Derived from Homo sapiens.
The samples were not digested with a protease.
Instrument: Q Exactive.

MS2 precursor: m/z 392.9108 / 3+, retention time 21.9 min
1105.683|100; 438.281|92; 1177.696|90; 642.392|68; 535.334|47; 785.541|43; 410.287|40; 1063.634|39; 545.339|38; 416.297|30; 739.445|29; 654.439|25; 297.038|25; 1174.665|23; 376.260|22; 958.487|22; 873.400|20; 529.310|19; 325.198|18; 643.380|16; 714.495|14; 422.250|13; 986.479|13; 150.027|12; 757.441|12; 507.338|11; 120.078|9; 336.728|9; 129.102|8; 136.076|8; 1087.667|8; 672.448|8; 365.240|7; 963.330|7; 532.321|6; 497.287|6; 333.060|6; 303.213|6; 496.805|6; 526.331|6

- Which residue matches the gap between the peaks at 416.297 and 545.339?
  The separation is 129.042, consistent with glutamate (E) at residue mass 129.043.

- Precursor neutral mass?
  1175.711 Da, where the mass equals 3 times (m/z − 1.00728).

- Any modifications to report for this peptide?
  No reportable modification.

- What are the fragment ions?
  1105.683: y9
438.281: b4
642.392: y5
535.334: b5
410.287: a4
545.339: y4
416.297: y3
739.445: y6
325.198: b3
507.338: a5
1087.667: y9-H2O

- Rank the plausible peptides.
  APRIPPEKRI, near certain, 99%

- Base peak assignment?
  That's y9 at m/z 1105.683, in other words the last 9 residues (PRIPPEKRI), charge 1+.

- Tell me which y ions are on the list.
  y3, y4, y5, y6 and y9.

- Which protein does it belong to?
  Period circadian protein homolog 2 (PER2, O15055), residues 323 to 332.